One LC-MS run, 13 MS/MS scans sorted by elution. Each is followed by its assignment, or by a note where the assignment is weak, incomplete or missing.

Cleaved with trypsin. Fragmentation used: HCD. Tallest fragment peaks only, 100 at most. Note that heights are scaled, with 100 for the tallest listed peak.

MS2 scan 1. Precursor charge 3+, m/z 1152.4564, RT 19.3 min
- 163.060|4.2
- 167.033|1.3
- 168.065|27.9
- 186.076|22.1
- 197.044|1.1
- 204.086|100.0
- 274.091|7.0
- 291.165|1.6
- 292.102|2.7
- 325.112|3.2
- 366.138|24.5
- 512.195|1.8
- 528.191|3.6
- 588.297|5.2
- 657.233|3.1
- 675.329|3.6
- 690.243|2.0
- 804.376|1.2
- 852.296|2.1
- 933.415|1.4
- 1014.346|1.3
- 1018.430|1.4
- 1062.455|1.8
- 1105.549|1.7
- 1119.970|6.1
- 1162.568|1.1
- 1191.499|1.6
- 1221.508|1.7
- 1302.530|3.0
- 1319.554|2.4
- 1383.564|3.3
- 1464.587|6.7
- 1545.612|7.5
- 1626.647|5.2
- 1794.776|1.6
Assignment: ENGTDTVQEEEESPAEGSK carrying about 1419 Da of N-glycan of unsettled composition 0.90
Interpreted peaks: 168.065 oxonium HexNAc-2H2O | 186.076 oxonium HexNAc-H2O | 204.086 oxonium HexNAc | 291.165 y3 | 366.138 oxonium HexHexNAc | 528.191 oxonium Hex2HexNAc | 588.297 y6 | 675.329 y7 | 804.376 y8 | 933.415 y9 | 1018.430 Y0^2+ | 1062.455 y10 | 1119.970 Y1^2+ | 1191.499 y11 | 1221.508 Y2^2+ | 1302.530 y12-NH3 | 1319.554 y12 | 1383.564 Y4^2+ | 1464.587 Y5^2+ | 1545.612 b14

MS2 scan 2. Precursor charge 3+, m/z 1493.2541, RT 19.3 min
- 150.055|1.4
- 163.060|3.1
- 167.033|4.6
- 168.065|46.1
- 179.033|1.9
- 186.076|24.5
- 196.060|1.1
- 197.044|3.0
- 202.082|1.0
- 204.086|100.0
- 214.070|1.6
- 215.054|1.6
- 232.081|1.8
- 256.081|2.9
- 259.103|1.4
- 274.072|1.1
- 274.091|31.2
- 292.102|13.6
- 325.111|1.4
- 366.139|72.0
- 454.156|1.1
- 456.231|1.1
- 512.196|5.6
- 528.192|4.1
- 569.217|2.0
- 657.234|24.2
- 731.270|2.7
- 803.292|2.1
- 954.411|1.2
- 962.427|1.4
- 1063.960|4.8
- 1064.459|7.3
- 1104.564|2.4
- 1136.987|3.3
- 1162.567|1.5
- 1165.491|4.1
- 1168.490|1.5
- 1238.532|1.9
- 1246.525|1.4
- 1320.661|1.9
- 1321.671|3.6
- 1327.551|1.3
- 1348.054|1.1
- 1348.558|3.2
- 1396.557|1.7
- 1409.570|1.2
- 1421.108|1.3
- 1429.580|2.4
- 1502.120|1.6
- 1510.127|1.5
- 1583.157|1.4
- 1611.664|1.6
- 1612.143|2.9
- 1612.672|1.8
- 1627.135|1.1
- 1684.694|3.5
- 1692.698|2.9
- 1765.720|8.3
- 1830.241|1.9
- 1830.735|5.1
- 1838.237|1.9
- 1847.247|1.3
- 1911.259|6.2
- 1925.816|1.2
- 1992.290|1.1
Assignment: unidentified

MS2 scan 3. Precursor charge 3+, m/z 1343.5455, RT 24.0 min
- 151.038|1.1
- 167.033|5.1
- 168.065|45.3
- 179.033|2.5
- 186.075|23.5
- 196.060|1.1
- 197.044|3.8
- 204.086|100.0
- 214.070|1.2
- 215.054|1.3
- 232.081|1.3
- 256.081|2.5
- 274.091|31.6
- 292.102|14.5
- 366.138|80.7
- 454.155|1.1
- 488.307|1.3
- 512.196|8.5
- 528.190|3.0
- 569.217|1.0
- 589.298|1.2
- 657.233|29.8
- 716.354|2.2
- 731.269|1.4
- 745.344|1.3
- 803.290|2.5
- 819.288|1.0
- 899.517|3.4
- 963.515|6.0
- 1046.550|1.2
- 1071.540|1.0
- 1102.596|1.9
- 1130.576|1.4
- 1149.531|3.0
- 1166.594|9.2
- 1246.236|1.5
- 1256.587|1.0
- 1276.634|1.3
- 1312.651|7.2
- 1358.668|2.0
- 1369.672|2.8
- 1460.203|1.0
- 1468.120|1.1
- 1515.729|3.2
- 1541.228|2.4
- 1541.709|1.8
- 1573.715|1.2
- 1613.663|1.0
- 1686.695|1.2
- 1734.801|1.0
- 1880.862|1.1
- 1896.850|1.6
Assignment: NM[Oxidation]TLLVEK with an N-glycan of about 3065 Da, composition not settled 0.90
Interpreted peaks: 168.065 oxonium HexNAc-2H2O | 186.075 oxonium HexNAc-H2O | 204.086 oxonium HexNAc | 274.091 oxonium NeuAc-H2O | 292.102 oxonium NeuAc | 366.138 oxonium HexHexNAc | 488.307 y4 | 512.196 oxonium HexHexNAcFuc | 528.190 oxonium Hex2HexNAc | 589.298 b5 | 657.233 oxonium HexHexNAcNeuAc | 963.515 Y0 | 1166.594 Y1 | 1312.651 Y1+Fuc | 1369.672 Y2 | 1515.729 Y2+Fuc

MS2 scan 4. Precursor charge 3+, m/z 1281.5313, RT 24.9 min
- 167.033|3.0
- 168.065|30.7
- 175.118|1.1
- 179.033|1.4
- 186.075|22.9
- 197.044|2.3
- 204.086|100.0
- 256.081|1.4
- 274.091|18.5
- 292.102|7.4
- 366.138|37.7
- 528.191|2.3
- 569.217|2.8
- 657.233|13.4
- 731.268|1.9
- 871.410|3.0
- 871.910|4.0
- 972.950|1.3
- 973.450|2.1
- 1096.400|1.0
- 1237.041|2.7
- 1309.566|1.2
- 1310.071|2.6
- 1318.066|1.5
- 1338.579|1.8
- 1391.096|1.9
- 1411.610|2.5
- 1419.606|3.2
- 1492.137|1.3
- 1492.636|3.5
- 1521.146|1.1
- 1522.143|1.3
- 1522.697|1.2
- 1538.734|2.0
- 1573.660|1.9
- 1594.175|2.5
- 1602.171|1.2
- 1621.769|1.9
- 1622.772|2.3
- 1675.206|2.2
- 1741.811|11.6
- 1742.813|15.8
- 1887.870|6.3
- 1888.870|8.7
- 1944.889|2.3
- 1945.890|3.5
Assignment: unidentified

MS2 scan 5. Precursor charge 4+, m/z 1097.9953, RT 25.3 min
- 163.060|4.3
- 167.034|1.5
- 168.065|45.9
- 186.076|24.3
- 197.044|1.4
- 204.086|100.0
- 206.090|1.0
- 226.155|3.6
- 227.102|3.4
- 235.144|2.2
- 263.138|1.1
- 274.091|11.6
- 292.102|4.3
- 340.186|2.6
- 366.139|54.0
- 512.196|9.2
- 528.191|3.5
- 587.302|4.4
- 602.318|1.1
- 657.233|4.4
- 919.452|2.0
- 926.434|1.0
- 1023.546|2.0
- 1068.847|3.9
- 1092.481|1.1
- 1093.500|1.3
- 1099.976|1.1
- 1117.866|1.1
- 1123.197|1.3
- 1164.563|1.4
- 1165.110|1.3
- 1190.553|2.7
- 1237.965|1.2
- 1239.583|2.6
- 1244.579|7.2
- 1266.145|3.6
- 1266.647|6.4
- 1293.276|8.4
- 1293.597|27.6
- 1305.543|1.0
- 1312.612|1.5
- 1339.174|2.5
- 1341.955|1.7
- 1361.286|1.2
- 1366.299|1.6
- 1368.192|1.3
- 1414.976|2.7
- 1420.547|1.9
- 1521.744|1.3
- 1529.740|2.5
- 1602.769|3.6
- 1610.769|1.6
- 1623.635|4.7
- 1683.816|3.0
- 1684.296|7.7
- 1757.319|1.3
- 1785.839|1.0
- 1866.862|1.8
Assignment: unassigned

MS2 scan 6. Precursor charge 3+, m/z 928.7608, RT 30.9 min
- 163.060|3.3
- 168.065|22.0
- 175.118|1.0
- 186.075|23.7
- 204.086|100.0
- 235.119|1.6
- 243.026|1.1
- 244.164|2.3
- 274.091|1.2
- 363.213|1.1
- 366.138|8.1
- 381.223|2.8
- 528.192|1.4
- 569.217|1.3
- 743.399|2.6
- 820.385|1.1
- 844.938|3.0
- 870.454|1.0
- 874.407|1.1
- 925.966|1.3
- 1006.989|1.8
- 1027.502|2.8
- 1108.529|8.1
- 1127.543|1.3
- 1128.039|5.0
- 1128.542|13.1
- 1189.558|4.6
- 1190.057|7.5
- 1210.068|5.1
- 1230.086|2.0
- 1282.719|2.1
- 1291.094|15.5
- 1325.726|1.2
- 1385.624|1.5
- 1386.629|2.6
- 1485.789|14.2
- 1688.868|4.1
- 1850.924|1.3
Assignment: AEFN[Glycan:HexNAc5Hex3]ITLIHPK 0.90
Mods: an N-glycan of composition HexNAc5Hex3 on N4 | Bond coverage: 2 of 10
Interpreted peaks: 168.065 oxonium HexNAc-2H2O | 186.075 oxonium HexNAc-H2O | 204.086 oxonium HexNAc | 235.119 internal HP | 244.164 y2 | 363.213 y3-H2O | 366.138 oxonium HexHexNAc | 381.223 y3 | 528.192 oxonium Hex2HexNAc | 743.399 Y1^2+ | 844.938 Y2^2+ | 925.966 Y3^2+ | 1006.989 Y4^2+ | 1282.719 Y0 | 1485.789 Y1 | 1688.868 Y2 | 1850.924 Y3

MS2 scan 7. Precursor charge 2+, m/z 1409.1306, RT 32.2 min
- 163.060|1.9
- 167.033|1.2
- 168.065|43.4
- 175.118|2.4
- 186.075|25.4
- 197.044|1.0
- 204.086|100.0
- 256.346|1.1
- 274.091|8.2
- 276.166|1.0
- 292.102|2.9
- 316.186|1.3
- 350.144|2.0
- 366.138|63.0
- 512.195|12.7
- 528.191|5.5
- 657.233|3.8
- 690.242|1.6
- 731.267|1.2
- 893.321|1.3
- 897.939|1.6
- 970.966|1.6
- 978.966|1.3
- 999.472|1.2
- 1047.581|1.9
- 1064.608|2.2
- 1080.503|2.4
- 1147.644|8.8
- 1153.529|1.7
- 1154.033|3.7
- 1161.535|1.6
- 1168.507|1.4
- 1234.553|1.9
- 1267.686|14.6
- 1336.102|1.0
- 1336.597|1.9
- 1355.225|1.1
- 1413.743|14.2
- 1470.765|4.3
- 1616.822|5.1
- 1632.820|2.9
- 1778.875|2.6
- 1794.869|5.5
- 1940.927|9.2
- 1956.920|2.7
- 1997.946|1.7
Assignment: TLTLFNVTR, glycosylated (about 1753 Da of glycan, composition uncertain) 0.90
Interpreted peaks: 168.065 oxonium HexNAc-2H2O | 175.118 y1 | 186.075 oxonium HexNAc-H2O | 204.086 oxonium HexNAc | 276.166 y2 | 316.186 b3 | 366.138 oxonium HexHexNAc | 512.195 oxonium HexHexNAcFuc | 528.191 oxonium Hex2HexNAc | 897.939 Y4^2+ | 978.966 Y5^2+ | 1064.608 Y0 | 1267.686 Y1 | 1413.743 Y1+Fuc | 1470.765 Y2 | 1616.822 Y2+Fuc | 1632.820 Y3 | 1794.869 Y4 | 1956.920 Y5

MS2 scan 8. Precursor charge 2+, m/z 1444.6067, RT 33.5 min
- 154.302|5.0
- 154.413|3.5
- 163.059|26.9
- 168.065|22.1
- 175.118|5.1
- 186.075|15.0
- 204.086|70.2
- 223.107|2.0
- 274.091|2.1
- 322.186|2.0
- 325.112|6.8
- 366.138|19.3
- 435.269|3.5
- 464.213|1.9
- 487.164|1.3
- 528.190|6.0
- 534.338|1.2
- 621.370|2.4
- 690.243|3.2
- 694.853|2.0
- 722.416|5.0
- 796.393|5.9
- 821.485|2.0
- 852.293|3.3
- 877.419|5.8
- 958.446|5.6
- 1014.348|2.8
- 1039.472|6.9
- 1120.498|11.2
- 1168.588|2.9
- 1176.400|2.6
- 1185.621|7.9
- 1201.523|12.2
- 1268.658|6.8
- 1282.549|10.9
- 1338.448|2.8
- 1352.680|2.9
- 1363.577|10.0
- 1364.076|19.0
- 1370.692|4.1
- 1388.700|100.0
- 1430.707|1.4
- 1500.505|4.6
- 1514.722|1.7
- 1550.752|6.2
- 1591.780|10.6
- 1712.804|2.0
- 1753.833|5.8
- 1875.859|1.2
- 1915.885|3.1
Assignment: SYN[Glycan:HexNAc2Hex8]VTSVLFR 0.90
Mods: an N-glycan of composition HexNAc2Hex8 on N3 | Bond coverage: 7 of 9
Interpreted peaks: 168.065 oxonium HexNAc-2H2O | 175.118 y1 | 186.075 oxonium HexNAc-H2O | 204.086 oxonium HexNAc | 223.107 a2 | 322.186 y2 | 366.138 oxonium HexHexNAc | 435.269 y3 | 464.213 b4 | 528.190 oxonium Hex2HexNAc | 534.338 y4 | 621.370 y5 | 694.853 Y1^2+ | 722.416 y6 | 796.393 Y2^2+ | 821.485 y7 | 877.419 Y3^2+ | 958.446 Y4^2+ | 1039.472 Y5^2+ | 1185.621 Y0 | 1388.700 Y1 | 1591.780 Y2 | 1753.833 Y3 | 1915.885 Y4

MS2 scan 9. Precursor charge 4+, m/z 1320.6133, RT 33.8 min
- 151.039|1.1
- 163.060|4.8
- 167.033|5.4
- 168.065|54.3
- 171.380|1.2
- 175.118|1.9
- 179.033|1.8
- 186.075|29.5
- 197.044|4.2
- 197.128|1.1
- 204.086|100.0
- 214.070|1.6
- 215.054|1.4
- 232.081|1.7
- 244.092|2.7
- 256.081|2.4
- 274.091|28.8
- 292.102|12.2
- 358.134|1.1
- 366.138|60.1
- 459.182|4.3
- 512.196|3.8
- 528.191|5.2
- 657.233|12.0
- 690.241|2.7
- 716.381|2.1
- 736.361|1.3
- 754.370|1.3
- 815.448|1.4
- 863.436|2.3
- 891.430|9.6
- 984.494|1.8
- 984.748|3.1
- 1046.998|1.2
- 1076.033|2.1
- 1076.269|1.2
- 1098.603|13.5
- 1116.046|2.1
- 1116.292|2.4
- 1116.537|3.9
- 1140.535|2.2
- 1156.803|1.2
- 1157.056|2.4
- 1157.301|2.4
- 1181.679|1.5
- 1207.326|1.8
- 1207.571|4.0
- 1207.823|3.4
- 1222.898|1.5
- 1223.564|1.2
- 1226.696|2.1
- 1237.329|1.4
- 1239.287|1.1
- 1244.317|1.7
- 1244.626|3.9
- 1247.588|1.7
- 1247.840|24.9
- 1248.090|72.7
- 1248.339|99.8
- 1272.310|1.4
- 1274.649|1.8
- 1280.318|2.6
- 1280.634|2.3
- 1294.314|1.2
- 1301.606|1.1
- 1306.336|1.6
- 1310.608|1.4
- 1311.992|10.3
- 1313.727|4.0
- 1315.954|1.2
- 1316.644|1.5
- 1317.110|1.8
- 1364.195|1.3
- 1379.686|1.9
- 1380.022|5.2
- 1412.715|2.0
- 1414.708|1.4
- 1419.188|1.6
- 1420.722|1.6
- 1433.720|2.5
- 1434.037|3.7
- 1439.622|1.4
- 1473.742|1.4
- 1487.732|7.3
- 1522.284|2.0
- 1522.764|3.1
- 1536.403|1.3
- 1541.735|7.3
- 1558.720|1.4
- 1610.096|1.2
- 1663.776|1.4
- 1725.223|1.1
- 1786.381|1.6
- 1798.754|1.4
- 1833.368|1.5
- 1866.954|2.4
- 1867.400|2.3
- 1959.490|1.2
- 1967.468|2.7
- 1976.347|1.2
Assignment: DQNTPVVHPPPTPGSC[Carbamidomethyl]GHGGVVNISKPSVVQLNWR with an N-glycan of about 1549 Da, composition not settled 0.90
Interpreted peaks: 168.065 oxonium HexNAc-2H2O | 175.118 y1 | 186.075 oxonium HexNAc-H2O | 197.128 internal PV | 204.086 oxonium HexNAc | 244.092 b2 | 274.091 oxonium NeuAc-H2O | 292.102 oxonium NeuAc | 358.134 b3 | 366.138 oxonium HexHexNAc | 459.182 b4 | 528.191 oxonium Hex2HexNAc | 657.233 oxonium HexHexNAcNeuAc | 716.381 y5 | 736.361 b7-H2O | 754.370 b7 | 815.448 y6 | 863.436 a8 | 891.430 b8 | 1098.603 y9 | 1116.046 Y4^4+ | 1116.292 Y4^4+ isotope | 1116.537 Y4^4+ 2nd isotope | 1226.696 y10 | 1311.992 Y1^3+ | 1313.727 y11 | 1379.686 Y2^3+ | 1380.022 Y2^3+ isotope | 1420.722 y27^2+ | 1541.735 Y5^3+ | 1967.468 Y1^2+

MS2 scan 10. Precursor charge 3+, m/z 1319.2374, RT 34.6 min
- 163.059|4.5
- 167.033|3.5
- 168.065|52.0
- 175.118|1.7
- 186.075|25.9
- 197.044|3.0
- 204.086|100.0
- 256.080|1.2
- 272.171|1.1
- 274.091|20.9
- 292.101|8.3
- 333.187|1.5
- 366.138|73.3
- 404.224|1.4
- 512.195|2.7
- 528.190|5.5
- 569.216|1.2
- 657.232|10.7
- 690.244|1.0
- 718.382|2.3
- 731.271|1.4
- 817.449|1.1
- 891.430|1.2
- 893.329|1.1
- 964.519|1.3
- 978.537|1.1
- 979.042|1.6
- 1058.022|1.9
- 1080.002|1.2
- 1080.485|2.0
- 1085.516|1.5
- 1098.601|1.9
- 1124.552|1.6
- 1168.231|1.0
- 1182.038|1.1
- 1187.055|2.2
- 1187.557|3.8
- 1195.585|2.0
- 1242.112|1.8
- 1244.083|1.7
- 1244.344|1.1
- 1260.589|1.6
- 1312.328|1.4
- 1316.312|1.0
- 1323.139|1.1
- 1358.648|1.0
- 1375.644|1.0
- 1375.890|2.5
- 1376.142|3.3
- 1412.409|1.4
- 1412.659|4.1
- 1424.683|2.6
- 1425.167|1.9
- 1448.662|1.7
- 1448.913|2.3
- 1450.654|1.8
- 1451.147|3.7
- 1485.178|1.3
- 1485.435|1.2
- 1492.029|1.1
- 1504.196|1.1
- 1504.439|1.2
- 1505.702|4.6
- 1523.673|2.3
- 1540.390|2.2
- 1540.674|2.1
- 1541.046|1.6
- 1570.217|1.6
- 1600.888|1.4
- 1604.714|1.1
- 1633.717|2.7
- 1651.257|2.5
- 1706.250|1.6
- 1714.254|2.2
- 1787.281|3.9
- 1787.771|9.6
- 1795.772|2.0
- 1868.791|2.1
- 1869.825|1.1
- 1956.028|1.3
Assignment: ITPNNNGTYAC[Carbamidomethyl]FVSNLATGR carrying about 1785 Da of N-glycan of unsettled composition, taking the precursor as the M+1 isotope peak 0.90
Interpreted peaks: 168.065 oxonium HexNAc-2H2O | 175.118 y1 | 186.075 oxonium HexNAc-H2O | 204.086 oxonium HexNAc | 333.187 y3 | 366.138 oxonium HexHexNAc | 404.224 y4 | 528.190 oxonium Hex2HexNAc | 718.382 y7 | 817.449 y8 | 964.519 y9 | 1085.516 Y0^2+ | 1124.552 y10 | 1187.055 Y1^2+ | 1187.557 Y1^2+ isotope | 1195.585 y11 | 1358.648 y12 | 1450.654 Y4^2+ | 1451.147 Y4^2+ isotope

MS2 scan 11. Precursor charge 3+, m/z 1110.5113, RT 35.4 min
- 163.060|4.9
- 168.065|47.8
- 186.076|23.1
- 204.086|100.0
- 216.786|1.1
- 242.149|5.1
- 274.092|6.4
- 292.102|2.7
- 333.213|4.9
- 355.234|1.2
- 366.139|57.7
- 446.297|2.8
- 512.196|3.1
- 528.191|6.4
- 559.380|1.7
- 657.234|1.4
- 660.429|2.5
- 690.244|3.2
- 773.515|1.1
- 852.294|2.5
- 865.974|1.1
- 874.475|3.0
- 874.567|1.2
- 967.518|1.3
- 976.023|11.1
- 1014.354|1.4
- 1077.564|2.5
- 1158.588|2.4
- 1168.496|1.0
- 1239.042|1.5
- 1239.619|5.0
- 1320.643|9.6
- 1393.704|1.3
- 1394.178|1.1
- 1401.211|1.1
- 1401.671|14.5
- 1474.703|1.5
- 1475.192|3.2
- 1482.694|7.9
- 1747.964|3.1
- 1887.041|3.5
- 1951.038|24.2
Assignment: LQLSNGNM[Oxidation]TLTLLSVK, glycosylated (about 1582 Da of glycan, composition uncertain) 0.90
Interpreted peaks: 168.065 oxonium HexNAc-2H2O | 186.076 oxonium HexNAc-H2O | 204.086 oxonium HexNAc | 242.149 b2 | 333.213 y3 | 355.234 b3 | 366.139 oxonium HexHexNAc | 446.297 y4 | 528.191 oxonium Hex2HexNAc | 559.380 y5 | 660.429 y6 | 773.515 y7 | 874.475 Y0^2+ | 874.567 y8 | 976.023 Y1^2+ | 1077.564 Y2^2+ | 1158.588 Y3^2+ | 1239.619 Y4^2+ | 1320.643 Y5^2+ | 1747.964 Y0 | 1951.038 Y1

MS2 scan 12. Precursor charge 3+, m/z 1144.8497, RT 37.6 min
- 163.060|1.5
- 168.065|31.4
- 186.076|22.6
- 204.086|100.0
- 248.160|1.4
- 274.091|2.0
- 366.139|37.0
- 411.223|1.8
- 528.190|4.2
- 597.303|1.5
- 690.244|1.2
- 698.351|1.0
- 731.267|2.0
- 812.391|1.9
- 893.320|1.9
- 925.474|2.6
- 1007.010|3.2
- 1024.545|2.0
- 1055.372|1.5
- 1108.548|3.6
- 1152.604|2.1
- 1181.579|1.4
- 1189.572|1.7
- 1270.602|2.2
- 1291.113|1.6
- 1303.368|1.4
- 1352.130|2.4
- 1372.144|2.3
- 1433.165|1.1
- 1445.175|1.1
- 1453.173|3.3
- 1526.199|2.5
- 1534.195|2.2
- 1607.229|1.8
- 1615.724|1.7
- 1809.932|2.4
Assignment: LN[Glycan:HexNAc4Hex5]DTTLQVLNTWYTK 0.90
Mods: an N-glycan of composition HexNAc4Hex5 on N2 | Bond coverage: 8 of 14
Interpreted peaks: 168.065 oxonium HexNAc-2H2O | 186.076 oxonium HexNAc-H2O | 204.086 oxonium HexNAc | 248.160 y2 | 366.139 oxonium HexHexNAc | 411.223 y3 | 528.190 oxonium Hex2HexNAc | 597.303 y4 | 698.351 y5 | 812.391 y6 | 925.474 y7 | 1007.010 Y1^2+ | 1024.545 y8 | 1108.548 Y2^2+ | 1152.604 y9 | 1189.572 Y3^2+ | 1270.602 Y4^2+ | 1809.932 Y0

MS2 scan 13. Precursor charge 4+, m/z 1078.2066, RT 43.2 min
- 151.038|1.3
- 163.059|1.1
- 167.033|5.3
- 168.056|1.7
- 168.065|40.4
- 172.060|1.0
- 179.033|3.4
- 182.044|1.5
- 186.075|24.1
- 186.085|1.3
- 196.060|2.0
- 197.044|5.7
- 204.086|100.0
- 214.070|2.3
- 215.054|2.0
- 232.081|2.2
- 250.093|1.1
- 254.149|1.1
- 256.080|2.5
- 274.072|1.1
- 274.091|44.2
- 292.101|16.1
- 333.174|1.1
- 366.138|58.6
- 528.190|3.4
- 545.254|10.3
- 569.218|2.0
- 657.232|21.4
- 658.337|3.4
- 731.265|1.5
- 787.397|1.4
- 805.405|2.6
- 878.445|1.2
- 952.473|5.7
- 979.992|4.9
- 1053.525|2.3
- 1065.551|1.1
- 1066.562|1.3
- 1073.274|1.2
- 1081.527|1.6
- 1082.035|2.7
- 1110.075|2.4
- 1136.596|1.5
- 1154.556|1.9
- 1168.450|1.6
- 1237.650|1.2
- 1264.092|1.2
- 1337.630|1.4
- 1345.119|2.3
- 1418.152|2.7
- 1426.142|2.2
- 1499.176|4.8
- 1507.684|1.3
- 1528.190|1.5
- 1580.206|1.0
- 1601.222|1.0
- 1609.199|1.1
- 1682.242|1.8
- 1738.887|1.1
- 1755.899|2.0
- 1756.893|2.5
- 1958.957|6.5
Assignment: YLGNATAIFFLPDEGK plus an N-glycan near 2554 Da; its composition is open 0.90
Interpreted peaks: 168.065 oxonium HexNAc-2H2O | 186.075 oxonium HexNAc-H2O | 186.085 internal NA | 204.086 oxonium HexNAc | 274.091 oxonium NeuAc-H2O | 292.101 oxonium NeuAc | 333.174 y3 | 366.138 oxonium HexHexNAc | 528.190 oxonium Hex2HexNAc | 545.254 y5 | 657.232 oxonium HexHexNAcNeuAc | 658.337 y6 | 787.397 b8-NH3 | 805.405 y7 | 878.445 Y0^2+ | 952.473 y8 | 979.992 Y1^2+ | 1065.551 y9 | 1066.562 y9 isotope | 1081.527 b10-NH3 | 1136.596 y10 | 1154.556 Y2+Fuc^2+ | 1237.650 y11 | 1755.899 Y0 | 1756.893 Y0 isotope | 1958.957 Y1